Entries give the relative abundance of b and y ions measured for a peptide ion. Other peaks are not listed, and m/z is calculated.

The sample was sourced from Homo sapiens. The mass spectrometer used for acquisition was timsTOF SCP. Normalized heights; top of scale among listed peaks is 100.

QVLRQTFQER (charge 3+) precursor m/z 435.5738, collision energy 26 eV
- 304.162 <100> = y2
- 432.220 <47> = y3
- 437.251 <35> = b7²⁺
- 482.752 <61> = y7²⁺
- 497.319 <30> = b4
- 501.280 <63> = b8²⁺
- 539.294 <56> = y8²⁺
- 579.289 <82> = y4
- 588.828 <45> = y9²⁺
- 680.336 <30> = y5
- 808.395 <62> = y6

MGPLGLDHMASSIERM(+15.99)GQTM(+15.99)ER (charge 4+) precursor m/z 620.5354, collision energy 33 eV
- 226.102 <63> = y3²⁺
- 399.206 <34> = b4
- 512.241 <53> = b10²⁺
- 585.255 <46> = y9²⁺
- 599.273 <100> = b12²⁺
- 641.798 <31> = y10²⁺
- 680.303 <46> = y5
- 684.339 <18> = b7
- 720.336 <29> = b14²⁺
- 728.830 <58> = y12²⁺
- 737.325 <64> = y6
- 764.348 <68> = y13²⁺
- 798.387 <34> = b15²⁺
- 821.397 <15> = b8
- 829.868 <45> = y14²⁺
- 884.360 <7> = y7
- 1012.453 <47> = y17²⁺
- 1023.475 <36> = b10
- 1088.486 <26> = b20²⁺
- 1097.506 <46> = y19²⁺

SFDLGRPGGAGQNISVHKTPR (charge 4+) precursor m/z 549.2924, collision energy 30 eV
- 272.172 <61> = y2
- 319.690 <51> = y5²⁺
- 350.135 <65> = b3
- 369.224 <65> = y6²⁺
- 373.219 <57> = y3
- 412.741 <37> = y7²⁺
- 463.219 <50> = b4
- 501.314 <65> = y4
- 526.304 <22> = y9²⁺
- 572.281 <84> = b12²⁺
- 590.333 <97> = y10²⁺
- 618.844 <52> = y11²⁺
- 638.373 <92> = y5
- 654.363 <100> = y12²⁺
- 676.341 <26> = b6
- 682.873 <65> = y13²⁺
- 685.844 <29> = b14²⁺
- 729.360 <40> = b15²⁺
- 737.442 <32> = y6
- 759.910 <24> = y15²⁺
- 824.474 <42> = y7
- 830.416 <50> = b8
- 887.437 <27> = b9
- 911.471 <37> = b18²⁺

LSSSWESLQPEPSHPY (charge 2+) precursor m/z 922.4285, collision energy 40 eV
- 279.134 <21> = y2
- 288.155 <29> = b3
- 561.267 <15> = b5
- 600.278 <32> = y5
- 690.309 <34> = b6
- 729.320 <16> = y6
- 777.341 <26> = b7
- 826.373 <100> = y7
- 890.425 <26> = b8
- 954.432 <11> = y8
- 1018.484 <29> = b9
- 1067.516 <24> = y9
- 1283.590 <41> = y11

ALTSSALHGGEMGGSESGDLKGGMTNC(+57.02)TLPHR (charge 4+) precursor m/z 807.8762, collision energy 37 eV
- 373.208 <48> = b4
- 392.200 <75> = y6²⁺
- 409.231 <70> = y3
- 449.222 <100> = y7²⁺
- 522.315 <63> = y4
- 742.877 <53> = y13²⁺
- 783.393 <47> = y6
- 828.901 <88> = y15²⁺
- 872.417 <62> = y16²⁺
- 980.454 <98> = y18²⁺
- 1008.965 <44> = y19²⁺
- 1024.506 <9> = b11

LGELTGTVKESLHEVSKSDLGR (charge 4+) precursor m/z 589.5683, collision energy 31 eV
- 300.155 <97> = b3
- 338.193 <62> = y6²⁺
- 345.224 <28> = y3
- 431.243 <35> = y8²⁺
- 460.251 <100> = y4
- 547.283 <56> = y5
- 564.294 <51> = y10²⁺
- 614.843 <49> = b12²⁺
- 664.352 <71> = y12²⁺
- 675.378 <39> = y6
- 728.873 <47> = y13²⁺
- 762.410 <34> = y7
- 792.921 <50> = y14²⁺
- 842.455 <56> = y15²⁺
- 861.479 <26> = y8
- 892.979 <38> = y16²⁺
- 921.489 <51> = y17²⁺
- 948.507 <69> = b18²⁺
- 990.521 <24> = y9
- 1028.555 <27> = y19²⁺

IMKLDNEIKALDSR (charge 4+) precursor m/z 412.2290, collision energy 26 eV
- 262.151 <83> = y2
- 377.178 <100> = y3
- 490.262 <47> = y4
- 523.285 <67> = y9²⁺
- 561.299 <93> = y5
- 637.341 <62> = y11²⁺
- 689.394 <42> = y6
- 802.478 <25> = y7
- 1045.564 <7> = y9

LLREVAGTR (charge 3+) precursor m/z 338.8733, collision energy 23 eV
- 276.167 <51> = y2
- 333.188 <74> = y3
- 383.277 <78> = b3
- 394.722 <9> = y7²⁺
- 404.225 <73> = y4
- 420.751 <68> = b8²⁺
- 451.264 <100> = y8²⁺
- 503.294 <72> = y5
- 512.319 <74> = b4